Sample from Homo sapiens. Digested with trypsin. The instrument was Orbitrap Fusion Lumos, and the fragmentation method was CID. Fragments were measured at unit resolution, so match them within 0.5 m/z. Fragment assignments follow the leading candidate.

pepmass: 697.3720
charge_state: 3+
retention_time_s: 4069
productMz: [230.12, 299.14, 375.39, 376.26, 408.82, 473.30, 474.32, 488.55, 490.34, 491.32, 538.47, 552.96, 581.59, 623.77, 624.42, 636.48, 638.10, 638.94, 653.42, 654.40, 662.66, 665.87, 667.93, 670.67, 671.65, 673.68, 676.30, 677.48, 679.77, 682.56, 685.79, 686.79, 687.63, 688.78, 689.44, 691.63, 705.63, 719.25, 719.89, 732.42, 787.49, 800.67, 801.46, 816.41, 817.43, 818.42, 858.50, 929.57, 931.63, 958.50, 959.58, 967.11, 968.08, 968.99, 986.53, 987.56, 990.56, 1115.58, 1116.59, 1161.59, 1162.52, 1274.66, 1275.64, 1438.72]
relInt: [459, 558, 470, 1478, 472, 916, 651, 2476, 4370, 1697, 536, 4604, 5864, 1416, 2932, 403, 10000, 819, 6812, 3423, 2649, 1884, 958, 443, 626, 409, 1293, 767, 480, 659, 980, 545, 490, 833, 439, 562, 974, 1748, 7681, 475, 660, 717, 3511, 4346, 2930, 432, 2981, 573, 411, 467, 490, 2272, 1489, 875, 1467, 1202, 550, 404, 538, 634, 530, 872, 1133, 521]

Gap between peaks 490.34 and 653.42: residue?
The observed gap, 163.08, agrees with the residue mass of tyrosine (Y), 163.06.

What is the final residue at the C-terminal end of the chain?
Lysine (K).

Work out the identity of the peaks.
b(4)²⁺ 375.39, y(1) 376.26, y(4)²⁺ 408.82, y(2)-NH3 473.30, b(6)²⁺ 488.55, y(2) 490.34, y(2)+i 491.32, b(7)²⁺ 552.96, b(8)²⁺ 581.59, b(9)²⁺ 638.10, y(3) 653.42, y(3)+i 654.40, y(9)²⁺ 671.65, b(10)²⁺ 719.25, b(4)-NH3 732.42, y(4) 816.41, y(4)+i 817.43, y(5) 929.57, b(6)-NH3 958.50, y(6) 986.53, y(7) 1115.58, b(8) 1161.59, b(8)+i 1162.52, b(9) 1274.66

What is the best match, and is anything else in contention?
1. [TMT6plex]-REFSPEEGLYYNK[TMT6plex] - 0.99

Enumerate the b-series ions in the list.
b4, b6, b7, b8, b9 and b10.